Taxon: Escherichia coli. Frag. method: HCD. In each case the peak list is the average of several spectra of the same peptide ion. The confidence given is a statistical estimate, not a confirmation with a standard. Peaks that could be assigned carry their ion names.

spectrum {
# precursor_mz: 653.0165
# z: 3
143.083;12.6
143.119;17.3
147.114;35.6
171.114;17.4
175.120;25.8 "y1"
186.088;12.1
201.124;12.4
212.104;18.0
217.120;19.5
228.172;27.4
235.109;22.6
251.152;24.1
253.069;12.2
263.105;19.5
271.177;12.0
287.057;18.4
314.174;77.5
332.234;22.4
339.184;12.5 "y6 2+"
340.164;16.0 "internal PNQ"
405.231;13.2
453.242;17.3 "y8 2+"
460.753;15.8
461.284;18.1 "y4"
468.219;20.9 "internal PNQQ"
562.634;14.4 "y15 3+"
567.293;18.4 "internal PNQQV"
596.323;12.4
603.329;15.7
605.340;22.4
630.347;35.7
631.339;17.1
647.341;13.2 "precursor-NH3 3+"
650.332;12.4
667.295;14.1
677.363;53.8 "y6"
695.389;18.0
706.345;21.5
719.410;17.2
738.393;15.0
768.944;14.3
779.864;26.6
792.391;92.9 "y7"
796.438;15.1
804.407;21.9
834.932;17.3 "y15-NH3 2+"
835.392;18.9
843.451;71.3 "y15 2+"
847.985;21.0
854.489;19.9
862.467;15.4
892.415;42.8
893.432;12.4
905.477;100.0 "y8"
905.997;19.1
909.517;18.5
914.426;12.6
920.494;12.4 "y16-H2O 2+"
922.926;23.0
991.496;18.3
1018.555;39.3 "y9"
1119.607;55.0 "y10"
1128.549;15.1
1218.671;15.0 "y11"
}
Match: VK(co2)PNQQVTIIDSEGKTR (0.99)
Elemental formula: C82H141N25O30 | Calculated mass: 1956.0276 Da | Bond coverage: 9 of 16 | From protein: Large ribosomal subunit assembly factor BipA (bipA, P0DTT0) | Location: 231-247 | Taxon: Escherichia coli